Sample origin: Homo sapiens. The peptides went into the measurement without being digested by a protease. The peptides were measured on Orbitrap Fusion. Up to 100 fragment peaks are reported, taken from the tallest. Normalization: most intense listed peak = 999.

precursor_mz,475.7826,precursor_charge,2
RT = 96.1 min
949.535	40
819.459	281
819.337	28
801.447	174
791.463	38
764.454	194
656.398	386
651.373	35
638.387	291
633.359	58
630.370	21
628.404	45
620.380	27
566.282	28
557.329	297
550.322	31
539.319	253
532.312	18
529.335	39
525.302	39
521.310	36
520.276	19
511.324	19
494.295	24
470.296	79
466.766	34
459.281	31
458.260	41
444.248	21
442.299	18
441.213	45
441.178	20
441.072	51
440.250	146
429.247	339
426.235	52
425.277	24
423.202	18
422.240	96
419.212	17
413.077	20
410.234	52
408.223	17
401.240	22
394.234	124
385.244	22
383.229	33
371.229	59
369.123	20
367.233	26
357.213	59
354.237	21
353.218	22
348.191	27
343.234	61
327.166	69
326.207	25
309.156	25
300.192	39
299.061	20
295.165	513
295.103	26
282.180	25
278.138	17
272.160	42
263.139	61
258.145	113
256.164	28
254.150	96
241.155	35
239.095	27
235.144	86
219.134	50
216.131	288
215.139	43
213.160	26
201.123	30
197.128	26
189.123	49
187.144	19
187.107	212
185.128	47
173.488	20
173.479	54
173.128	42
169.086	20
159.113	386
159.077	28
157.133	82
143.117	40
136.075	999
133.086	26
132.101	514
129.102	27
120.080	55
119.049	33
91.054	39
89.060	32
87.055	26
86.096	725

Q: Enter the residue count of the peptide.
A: A total of 9 residues.

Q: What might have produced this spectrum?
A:
1. SVLTGVVYL [99%]

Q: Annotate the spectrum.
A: 132.101 -> y1, 295.165 -> y2, 394.234 -> y3, 550.322 -> y5, 651.373 -> y6, 764.454 -> y7, 187.107 -> b2, 300.192 -> b3, 401.240 -> b4, 458.260 -> b5, 557.329 -> b6, 656.398 -> b7, 819.459 -> b8, 633.359 -> y6-H2O, 282.180 -> b3-H2O, 383.229 -> b4-H2O, 440.250 -> b5-H2O, 539.319 -> b6-H2O, 638.387 -> b7-H2O, 801.447 -> b8-H2O, 159.113 -> a2, 529.335 -> a6, 628.404 -> a7, 791.463 -> a8, 159.077 -> int(TG), 187.144 -> int(LT-CO), 197.128 -> int(LT-H2O), 213.160 -> int(VL), 215.139 -> int(LT), 235.144 -> int(VY-CO), 254.150 -> int(LTG-H2O), 256.164 -> int(GVV), 258.145 -> int(TGV), 263.139 -> int(VY), 272.160 -> int(LTG), 357.213 -> int(TGVV), 371.229 -> int(VLTG), 86.096 -> L/I immonium, 136.075 -> Y immonium

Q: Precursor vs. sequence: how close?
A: Calculated m/z: 475.7815; error: +2.3 ppm.

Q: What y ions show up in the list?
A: y1, y2, y3, y5, y6 and y7.